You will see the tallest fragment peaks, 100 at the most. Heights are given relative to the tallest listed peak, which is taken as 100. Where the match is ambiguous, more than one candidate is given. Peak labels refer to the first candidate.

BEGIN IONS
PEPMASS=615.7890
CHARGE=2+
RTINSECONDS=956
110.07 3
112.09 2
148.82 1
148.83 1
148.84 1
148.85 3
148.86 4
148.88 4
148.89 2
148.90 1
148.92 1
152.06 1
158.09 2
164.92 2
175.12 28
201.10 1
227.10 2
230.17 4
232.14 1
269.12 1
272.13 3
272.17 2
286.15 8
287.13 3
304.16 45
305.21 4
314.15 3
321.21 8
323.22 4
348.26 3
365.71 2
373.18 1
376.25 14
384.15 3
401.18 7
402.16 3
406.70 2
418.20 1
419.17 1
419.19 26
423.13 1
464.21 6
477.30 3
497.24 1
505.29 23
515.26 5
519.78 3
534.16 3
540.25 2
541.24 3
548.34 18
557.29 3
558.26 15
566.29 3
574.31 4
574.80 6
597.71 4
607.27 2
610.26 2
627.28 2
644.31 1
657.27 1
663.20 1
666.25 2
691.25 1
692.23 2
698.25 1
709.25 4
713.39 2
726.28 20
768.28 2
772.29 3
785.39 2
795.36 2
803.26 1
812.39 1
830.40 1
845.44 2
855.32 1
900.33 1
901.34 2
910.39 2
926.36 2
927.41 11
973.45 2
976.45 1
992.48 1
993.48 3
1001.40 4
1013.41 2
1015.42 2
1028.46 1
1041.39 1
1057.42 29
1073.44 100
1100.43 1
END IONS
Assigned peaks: [(112.09, "immonium R-NH3"), (158.09, "y1-NH3"), (175.12, "y1"), (272.13, "int. RD"), (286.15, "y2-H2O"), (287.13, "y2-NH3"), (304.16, "y2"), (305.21, "cleaved tag"), (348.26, "a1"), (376.25, "b1"), (401.18, "y3-H2O"), (402.16, "y3-NH3"), (406.70, "b4++"), (419.19, "y3"), (423.13, "int. C[+47.9847]RD"), (464.21, "b5++"), (477.30, "a2"), (505.29, "b2"), (558.26, "y4-NH3"), (607.27, "precursor-NH3++"), (709.25, "y5-NH3"), (726.28, "y5"), (795.36, "b4-NH3"), (812.39, "b4"), (855.32, "y6"), (910.39, "b5-NH3"), (927.41, "b5")]
Suggested sequence: [+304.2071]-AEC[+47.9847]RDER
Reliability: 90%
Mods: a TMTpro tag on the N-terminus and trioxidation on C3; Calculated monoisotopic mass: 1229.5631 Da; Precursor error: +0.3 ppm; Share of listed intensity explained: 45%; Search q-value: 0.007; Organism: Mus musculus; Measured neutral mass: 1229.563 Da; Stretches of unproven order: C3-R4

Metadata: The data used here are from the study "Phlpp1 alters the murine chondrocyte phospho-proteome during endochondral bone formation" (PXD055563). The specimen is from Mus musculus. Recorded for this sample: material: chondrocytes; extract: total protein (unenriched); fraction: 02. Digestion: trypsin. Recorded on Orbitrap Fusion Lumos.